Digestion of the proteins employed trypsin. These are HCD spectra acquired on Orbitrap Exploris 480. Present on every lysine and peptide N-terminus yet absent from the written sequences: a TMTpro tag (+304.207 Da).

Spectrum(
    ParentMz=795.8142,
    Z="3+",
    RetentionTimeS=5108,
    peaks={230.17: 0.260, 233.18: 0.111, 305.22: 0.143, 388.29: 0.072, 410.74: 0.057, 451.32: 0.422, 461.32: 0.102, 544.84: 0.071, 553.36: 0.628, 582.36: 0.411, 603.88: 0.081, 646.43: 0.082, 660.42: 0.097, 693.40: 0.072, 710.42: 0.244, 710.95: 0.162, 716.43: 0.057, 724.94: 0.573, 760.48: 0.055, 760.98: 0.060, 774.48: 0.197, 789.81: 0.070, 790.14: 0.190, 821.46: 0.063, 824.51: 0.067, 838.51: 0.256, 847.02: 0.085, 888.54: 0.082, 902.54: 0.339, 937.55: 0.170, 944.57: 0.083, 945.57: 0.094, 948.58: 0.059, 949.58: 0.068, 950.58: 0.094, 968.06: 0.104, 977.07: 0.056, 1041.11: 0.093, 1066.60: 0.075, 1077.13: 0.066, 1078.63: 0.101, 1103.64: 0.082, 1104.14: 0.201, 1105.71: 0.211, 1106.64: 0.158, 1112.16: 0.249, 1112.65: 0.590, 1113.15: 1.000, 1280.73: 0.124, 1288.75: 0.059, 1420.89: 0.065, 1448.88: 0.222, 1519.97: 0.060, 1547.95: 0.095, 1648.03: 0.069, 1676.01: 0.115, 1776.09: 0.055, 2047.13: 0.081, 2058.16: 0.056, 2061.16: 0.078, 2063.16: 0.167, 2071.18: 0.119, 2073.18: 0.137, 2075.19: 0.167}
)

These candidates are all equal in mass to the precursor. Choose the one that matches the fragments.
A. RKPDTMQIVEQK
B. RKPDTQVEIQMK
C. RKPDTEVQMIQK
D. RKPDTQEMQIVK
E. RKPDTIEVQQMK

E, namely RKPDTIEVQQMK.

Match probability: 99%
Ion assignments:
y1	451.32
y2	582.36
y3	710.42
y5	937.55
y6	1066.60
y8	1280.73
b1	461.32
b4	1105.71
b4++	553.36
b5++	603.88
b6++	660.42
b7	1448.88
b7++	724.94
b8	1547.95
b8++	774.48
b9	1676.01
b9++	838.51
b10++	902.54
b11++	968.06
y3-NH3	693.40
y4-NH3	821.46
b4-NH3++	544.84
b7-NH3++	716.43
a7	1420.89
p-H2O+++	789.81
p-NH3+++	790.14
cleaved tag	305.22